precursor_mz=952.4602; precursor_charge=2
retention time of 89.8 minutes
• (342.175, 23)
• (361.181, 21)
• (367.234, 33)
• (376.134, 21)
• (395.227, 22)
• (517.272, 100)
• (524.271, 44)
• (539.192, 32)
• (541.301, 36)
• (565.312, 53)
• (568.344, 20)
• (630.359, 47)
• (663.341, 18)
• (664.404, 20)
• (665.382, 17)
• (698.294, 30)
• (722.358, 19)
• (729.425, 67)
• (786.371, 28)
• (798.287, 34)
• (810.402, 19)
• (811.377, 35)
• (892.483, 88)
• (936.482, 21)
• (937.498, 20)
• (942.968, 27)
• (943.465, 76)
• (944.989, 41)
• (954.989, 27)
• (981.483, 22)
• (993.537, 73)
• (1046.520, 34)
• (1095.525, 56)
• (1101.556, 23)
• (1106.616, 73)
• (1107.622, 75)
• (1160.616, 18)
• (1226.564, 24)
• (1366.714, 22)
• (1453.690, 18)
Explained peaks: 361.181 (y3) | 517.272 (y5) | 630.359 (y6) | 729.425 (y7) | 892.483 (y8) | 993.537 (y9) | 1106.616 (y10) | 376.134 (b4) | 539.192 (b5) | 798.287 (b7) | 943.465 (p-H2O++) | 1107.622 (y10 iso1)
Candidate: SC[Carbamidomethyl]AGYC[Carbamidomethyl]VLTYVLGVADR
P(correct): 0.65
Other contenders: SC[Carbamidomethyl]AGYC[Carbamidomethyl]VITYVLGVADR (prob. 0.35)
Leucine and isoleucine cannot be told apart here.

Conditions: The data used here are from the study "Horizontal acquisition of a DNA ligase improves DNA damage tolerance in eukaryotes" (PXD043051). Source species: Adineta vaga. Sample conditions: material: whole animal soluble protein extract. The digest was prepared with trypsin. Spectra were acquired on timsTOF Pro.